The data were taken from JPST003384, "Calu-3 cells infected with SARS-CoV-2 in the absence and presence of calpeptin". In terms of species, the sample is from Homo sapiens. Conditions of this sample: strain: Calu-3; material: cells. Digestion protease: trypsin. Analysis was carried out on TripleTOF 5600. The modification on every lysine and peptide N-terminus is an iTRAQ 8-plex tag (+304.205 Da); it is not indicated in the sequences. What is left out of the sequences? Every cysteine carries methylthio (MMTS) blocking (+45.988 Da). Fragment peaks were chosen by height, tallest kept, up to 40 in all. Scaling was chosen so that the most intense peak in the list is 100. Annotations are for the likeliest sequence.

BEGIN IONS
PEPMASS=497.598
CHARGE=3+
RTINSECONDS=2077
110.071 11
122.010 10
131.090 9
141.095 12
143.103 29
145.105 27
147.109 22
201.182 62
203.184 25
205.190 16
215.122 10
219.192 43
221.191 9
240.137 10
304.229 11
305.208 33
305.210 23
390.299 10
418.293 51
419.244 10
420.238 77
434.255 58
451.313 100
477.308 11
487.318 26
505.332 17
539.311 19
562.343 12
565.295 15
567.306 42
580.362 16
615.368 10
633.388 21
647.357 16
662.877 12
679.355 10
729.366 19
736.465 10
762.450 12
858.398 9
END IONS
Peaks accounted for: y1 +K (451.313); y2 +E (580.362); y3 +C (729.366); y4 +E (858.398); b1 +L (418.293); b2 +S (505.332); b3 +Q (633.388); y2-H2O (562.343); b2-H2O (487.318); b3-H2O (615.368); a1 (390.299)
Candidates: {"LSQECEK": "secure"}
Formula: C48[13C]14H107N15[15N]2O20S2; Share of listed intensity explained: 31%; Cleavages seen: 6 of 6; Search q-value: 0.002; Protein match: Heat shock 70 kDa protein 4 (HSPA4, P34932); Taxon: Homo sapiens; Precursor neutral mass: 1489.772 Da; Order taken from the database: none